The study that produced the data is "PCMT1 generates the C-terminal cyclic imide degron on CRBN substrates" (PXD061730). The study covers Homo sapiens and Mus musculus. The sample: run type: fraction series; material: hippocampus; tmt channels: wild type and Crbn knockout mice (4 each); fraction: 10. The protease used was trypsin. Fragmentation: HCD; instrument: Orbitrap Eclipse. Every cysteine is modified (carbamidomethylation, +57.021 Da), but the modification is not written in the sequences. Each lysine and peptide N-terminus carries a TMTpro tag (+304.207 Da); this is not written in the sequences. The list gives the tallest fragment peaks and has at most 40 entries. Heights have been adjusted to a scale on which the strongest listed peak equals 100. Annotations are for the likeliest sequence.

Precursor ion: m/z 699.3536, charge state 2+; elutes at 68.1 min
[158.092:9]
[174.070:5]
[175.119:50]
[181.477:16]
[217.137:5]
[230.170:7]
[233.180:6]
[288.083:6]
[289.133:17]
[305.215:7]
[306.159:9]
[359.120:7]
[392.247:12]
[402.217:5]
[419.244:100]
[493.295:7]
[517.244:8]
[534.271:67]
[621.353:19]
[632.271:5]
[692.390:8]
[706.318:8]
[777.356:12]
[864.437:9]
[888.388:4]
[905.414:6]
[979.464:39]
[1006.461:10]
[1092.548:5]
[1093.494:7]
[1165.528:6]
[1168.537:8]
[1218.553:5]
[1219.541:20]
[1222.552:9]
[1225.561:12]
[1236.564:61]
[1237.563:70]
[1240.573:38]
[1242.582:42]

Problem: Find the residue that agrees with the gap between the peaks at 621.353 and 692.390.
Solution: The spacing comes out at 71.037. That corresponds to alanine (A), residue mass 71.037.

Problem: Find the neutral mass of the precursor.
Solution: The neutral mass is 1396.693 Da, from (m/z − 1.00728) × 2.

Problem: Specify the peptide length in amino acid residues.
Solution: 10 residues long.

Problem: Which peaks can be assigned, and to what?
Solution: 175.119 [y1 +R], 306.159 [y2 +M], 419.244 [y3 +L], 534.271 [y4 +D], 706.318 [y6 +GD], 777.356 [y7 +A], 905.414 [y8 +Q], 1006.461 [y9 +T], 392.247 [b1 +S], 493.295 [b2 +T], 621.353 [b3 +Q], 692.390 [b4 +A], 864.437 [b6 +GD], 979.464 [b7 +D], 1092.548 [b8 +L], 158.092 [y1-NH3], 289.133 [y2-NH3], 402.217 [y3-NH3], 517.244 [y4-NH3], 632.271 [y5-NH3], 888.388 [y8-NH3], 288.083 [int(GDD)], 359.120 [int(AGDD)], 305.215 [cleaved tag]

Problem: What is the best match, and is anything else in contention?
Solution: STQAGDDLMR (confidence 0.99)

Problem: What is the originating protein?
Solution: Growth arrest-specific protein 7 (GAS7, O60861, Homo sapiens), residues 376 to 385 (shared; other genes: 1).